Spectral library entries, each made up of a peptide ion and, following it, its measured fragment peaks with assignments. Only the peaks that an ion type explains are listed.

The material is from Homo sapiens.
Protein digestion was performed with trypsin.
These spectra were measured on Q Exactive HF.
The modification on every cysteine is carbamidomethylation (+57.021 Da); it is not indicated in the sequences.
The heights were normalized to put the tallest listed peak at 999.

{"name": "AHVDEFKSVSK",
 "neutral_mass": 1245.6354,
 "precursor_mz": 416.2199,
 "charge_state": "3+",
 "peaks": [[102.055, 46, "E immonium"], [110.072, 477, "H immonium"], [120.081, 382, "F immonium"], [129.103, 999, "y1-H2O"], [130.087, 211, "y1-NH3"], [147.113, 211, "y1"], [159.113, 97, "SV-CO internal"], [181.108, 153, "a2"], [187.108, 104, "SV internal"], [209.104, 625, "b2"], [209.140, 96, "HV-CO internal"], [216.134, 98, "y2-H2O"], [234.145, 294, "y2"], [237.135, 114, "HV internal"], [308.171, 114, "b3"], [344.148, 39, "VDE internal"], [348.208, 47, "y6^2+"], [420.244, 292, "y4"], [423.199, 117, "b4"], [470.245, 40, "y8^2+"], [481.205, 53, "HVDE internal"], [519.776, 44, "y9^2+"], [548.341, 124, "y5"], [552.245, 103, "b5"], [939.467, 43, "y8"]]}
Posterior probability: 99%

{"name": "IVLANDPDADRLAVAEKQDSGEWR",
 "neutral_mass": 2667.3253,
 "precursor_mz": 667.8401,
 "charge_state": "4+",
 "peaks": [[157.133, 164, "LA-CO internal"], [185.128, 163, "LA internal"], [185.165, 999, "a2"], [186.087, 55, "AN internal"], [213.160, 505, "b2"], [230.078, 54, "ND internal"], [301.115, 54, "AND internal"], [361.198, 272, "y2"], [414.199, 48, "LAND internal"], [503.240, 109, "y8^2+"], [547.264, 44, "y4"], [634.293, 308, "y5"], [681.662, 196, "y18^3+"], [682.001, 389, "y18^3+ M+1"], [749.322, 185, "y6"], [781.706, 128, "y21^3+"], [819.406, 60, "y22^3+"], [822.916, 53, "y14^2+"], [877.378, 362, "y7"], [915.951, 65, "y16^2+"], [1005.467, 132, "y8"], [1021.998, 524, "y18^2+"], [1136.534, 68, "y20^2+"], [1172.046, 50, "y21^2+"]]}
Posterior probability: 99%

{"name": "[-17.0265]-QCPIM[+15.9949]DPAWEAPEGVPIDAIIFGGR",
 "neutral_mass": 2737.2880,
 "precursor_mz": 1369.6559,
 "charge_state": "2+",
 "peaks": [[159.091, 81, "W immonium"], [175.118, 70, "y1"], [183.148, 296, "PI-CO internal"], [211.144, 72, "PI internal"], [284.124, 72, "DPA internal"], [289.161, 324, "y3"], [355.173, 124, "PAW internal"], [358.178, 274, "PIM[+15.9949] internal"], [369.122, 76, "b3"], [387.167, 72, "AWE internal"], [431.157, 150, "M[+15.9949]DPA internal"], [436.229, 381, "y4"], [454.211, 170, "a4"], [473.205, 772, "PIM[+15.9949]D internal"], [482.206, 346, "b4"], [484.218, 273, "PAWE internal"], [510.291, 64, "PIDAI internal"], [549.313, 285, "y5"], [555.255, 212, "PAWEA internal"], [629.240, 221, "b5"], [641.292, 194, "PIM[+15.9949]DPA internal"], [662.393, 77, "y6"], [680.267, 61, "b6-CH4SO"], [733.434, 526, "y7"], [744.265, 334, "b6"], [841.316, 135, "b7"], [912.356, 122, "b8"], [1058.595, 999, "y10"], [1098.427, 57, "b9"], [1214.686, 166, "y12"], [1440.782, 789, "y14"], [1511.817, 344, "y15"], [1640.865, 177, "y16"]]}
Posterior probability: 99%

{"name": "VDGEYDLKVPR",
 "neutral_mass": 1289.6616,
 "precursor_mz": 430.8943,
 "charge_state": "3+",
 "peaks": [[102.056, 290, "E immonium"], [136.076, 816, "Y immonium"], [159.076, 202, "GE-CO internal"], [173.056, 347, "DG internal"], [175.119, 614, "y1"], [187.072, 257, "GE internal"], [187.108, 323, "a2"], [215.103, 105, "b2"], [242.186, 116, "LK internal"], [255.145, 225, "y2-NH3"], [272.171, 999, "y2"], [279.098, 217, "YD internal"], [302.099, 505, "DGE internal"], [306.714, 331, "y5^2+"], [364.226, 112, "y6^2+"], [371.241, 870, "y3"], [445.758, 501, "y7^2+"], [499.336, 878, "y4"], [538.792, 472, "y9^2+"], [587.300, 96, "y10-H2O^2+"], [596.302, 344, "y10^2+"], [612.417, 904, "y5"], [727.449, 841, "y6"], [890.506, 528, "y7"]]}
Posterior probability: 99%

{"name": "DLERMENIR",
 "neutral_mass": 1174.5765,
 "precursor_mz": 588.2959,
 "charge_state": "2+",
 "peaks": [[158.092, 85, "y1-NH3"], [175.119, 591, "y1"], [201.124, 630, "a2"], [229.117, 131, "b2"], [288.201, 72, "y2"], [409.718, 170, "y6^2+"], [530.782, 999, "y8^2+"], [531.291, 310, "y4"], [579.780, 142, "precursor-NH3^2+"], [662.328, 307, "y5"], [774.347, 86, "b6"], [801.394, 128, "y6-NH3"], [888.385, 372, "b7"], [930.438, 148, "y7-NH3"]]}
Posterior probability: 99%